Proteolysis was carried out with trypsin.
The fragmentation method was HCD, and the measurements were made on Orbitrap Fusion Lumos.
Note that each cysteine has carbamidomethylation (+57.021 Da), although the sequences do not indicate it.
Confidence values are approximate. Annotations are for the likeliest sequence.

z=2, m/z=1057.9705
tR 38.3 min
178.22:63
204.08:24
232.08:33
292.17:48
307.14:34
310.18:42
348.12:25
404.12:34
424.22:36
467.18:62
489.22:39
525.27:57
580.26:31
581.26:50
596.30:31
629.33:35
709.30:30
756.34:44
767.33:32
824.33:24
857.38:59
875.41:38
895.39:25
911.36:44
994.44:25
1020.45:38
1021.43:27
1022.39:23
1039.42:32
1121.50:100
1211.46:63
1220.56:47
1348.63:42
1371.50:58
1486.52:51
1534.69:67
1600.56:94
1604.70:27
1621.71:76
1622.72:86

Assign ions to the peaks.
310.18 is y(2) | 424.22 is y(3) | 525.27 is y(4) | 596.30 is y(5) | 756.34 is y(6) | 857.38 is y(7) | 1020.45 is y(8) | 1121.50 is y(9) | 1220.56 is y(10) | 1348.63 is y(11) | 1534.69 is y(13) | 1621.71 is y(14) | 875.41 is y(15) 2+ | 581.26 is b(5) | 767.33 is b(7) | 895.39 is b(8) | 994.44 is b(9) | 292.17 is y(2)-H2O | 1604.70 is y(14)-NH3 | 348.12 is b(3)-H2O | 489.22 is b(9)-NH3 2+ | 1622.72 is y(14) iso1

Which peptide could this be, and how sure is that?
DSYKSGEQVTYTCATNYK [almost certain, 99%]
Looks chimeric with: ACDGINDCGDQSDELCCK (2+), giving 232.08 is b(2) | 307.14 is y(2) | 404.12 is b(4) | 467.18 is y(3) | 580.26 is y(4) | 709.30 is y(5) | 824.33 is y(6) | 911.36 is y(7) | 1039.42 is y(8) | 1371.50 is y(11) | 1486.52 is y(12) | 1600.56 is y(13)